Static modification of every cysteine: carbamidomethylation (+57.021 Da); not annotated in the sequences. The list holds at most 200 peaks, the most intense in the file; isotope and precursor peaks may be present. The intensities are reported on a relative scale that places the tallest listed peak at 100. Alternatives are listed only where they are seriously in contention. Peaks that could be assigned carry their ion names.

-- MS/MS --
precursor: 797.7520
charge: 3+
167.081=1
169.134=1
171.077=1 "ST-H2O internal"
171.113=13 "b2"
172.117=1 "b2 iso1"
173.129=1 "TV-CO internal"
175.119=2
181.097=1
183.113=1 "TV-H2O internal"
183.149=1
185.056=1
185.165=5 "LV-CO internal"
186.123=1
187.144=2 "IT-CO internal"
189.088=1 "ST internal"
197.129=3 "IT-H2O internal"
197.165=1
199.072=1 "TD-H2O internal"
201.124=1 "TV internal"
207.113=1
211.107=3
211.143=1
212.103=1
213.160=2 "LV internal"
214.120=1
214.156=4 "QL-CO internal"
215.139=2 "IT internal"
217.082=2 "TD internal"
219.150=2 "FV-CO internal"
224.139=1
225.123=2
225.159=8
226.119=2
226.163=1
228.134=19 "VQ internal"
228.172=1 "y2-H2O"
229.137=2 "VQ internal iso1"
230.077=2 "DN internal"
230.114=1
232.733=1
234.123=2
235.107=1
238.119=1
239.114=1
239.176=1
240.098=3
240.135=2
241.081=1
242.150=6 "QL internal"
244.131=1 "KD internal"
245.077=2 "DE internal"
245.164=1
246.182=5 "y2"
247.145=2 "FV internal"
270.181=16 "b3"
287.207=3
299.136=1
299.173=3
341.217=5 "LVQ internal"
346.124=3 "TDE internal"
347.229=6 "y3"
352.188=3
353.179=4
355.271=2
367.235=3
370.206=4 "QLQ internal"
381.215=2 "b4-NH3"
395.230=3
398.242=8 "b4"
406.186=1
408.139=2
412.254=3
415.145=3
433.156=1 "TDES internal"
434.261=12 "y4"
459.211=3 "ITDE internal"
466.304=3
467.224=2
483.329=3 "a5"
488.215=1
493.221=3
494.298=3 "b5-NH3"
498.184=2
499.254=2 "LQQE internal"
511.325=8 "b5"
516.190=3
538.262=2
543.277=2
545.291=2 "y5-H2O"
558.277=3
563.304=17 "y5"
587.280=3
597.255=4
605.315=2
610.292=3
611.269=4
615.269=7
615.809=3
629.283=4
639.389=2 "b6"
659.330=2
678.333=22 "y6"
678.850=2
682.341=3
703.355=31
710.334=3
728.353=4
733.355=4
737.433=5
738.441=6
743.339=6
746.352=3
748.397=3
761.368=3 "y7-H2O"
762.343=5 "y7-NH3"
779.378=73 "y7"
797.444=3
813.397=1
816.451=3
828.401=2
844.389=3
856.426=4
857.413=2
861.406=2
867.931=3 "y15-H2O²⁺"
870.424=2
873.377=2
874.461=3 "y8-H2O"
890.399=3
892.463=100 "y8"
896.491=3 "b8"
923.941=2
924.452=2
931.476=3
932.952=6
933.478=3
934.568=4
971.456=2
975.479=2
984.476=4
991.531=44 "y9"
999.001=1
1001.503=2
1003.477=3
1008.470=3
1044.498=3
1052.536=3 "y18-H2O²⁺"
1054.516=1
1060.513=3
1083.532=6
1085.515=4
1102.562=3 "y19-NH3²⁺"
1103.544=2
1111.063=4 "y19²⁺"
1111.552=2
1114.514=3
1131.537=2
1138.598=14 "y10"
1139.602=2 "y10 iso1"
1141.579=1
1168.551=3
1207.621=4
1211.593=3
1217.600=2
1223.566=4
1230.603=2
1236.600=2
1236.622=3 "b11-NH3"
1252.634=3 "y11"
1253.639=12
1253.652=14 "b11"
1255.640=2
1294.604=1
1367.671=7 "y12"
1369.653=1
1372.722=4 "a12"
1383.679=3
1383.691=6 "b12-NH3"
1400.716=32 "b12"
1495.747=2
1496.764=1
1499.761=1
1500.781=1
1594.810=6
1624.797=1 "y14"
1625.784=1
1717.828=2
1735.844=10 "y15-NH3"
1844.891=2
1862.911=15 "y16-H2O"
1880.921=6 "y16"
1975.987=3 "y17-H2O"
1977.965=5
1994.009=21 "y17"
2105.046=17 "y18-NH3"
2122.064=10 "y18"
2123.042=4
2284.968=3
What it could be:
1. GLVQLQQEKDNFVITDESTVK (confidence 99%)
PTMs: none | Molecular formula: C104H171N27O37 | Intensity explained: 64% | Backbone bonds with an ion: 18 of 20 | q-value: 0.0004

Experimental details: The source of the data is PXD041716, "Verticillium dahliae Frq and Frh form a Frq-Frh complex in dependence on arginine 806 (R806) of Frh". Source species: Verticillium dahliae JR2. The sample: strain: JR2; material: mycelium; medium: simulated xylem medium; time: 2 days; extract: GFP pull-down eluate. The peptides result from digestion with trypsin. Data were collected on Q Exactive HF. The peak lists were processed by MaxQuant, which moves fragments of known charge to their 1+ m/z.